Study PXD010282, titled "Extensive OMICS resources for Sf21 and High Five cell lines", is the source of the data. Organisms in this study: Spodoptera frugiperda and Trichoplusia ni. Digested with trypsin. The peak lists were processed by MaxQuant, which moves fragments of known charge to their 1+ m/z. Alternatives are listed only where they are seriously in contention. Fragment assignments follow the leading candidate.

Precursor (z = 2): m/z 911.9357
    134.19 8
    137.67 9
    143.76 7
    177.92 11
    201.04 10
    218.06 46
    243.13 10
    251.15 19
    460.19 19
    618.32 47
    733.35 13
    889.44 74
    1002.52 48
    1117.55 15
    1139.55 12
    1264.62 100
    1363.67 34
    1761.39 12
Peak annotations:
| m/z | ion |
|---|---|
| 618.32 | y6 |
| 733.35 | y7 |
| 889.44 | y9 |
| 1002.52 | y10 |
| 1117.55 | y11 |
| 1264.62 | y12 |
| 1363.67 | y13 |
| 218.06 | b2 |
| 460.19 | b4 |
| 243.13 | int. IE |
Interpretation: GC(cam)IEVFDLGVDGEGLSR
How sure: 99%
Precursor error: +0.1 ppm | Cleavages seen: 8 of 16 | From protein: Nuclear pore complex protein Nup154 (LOC113504413, A0A7E5WNZ7) | Residues: 295-311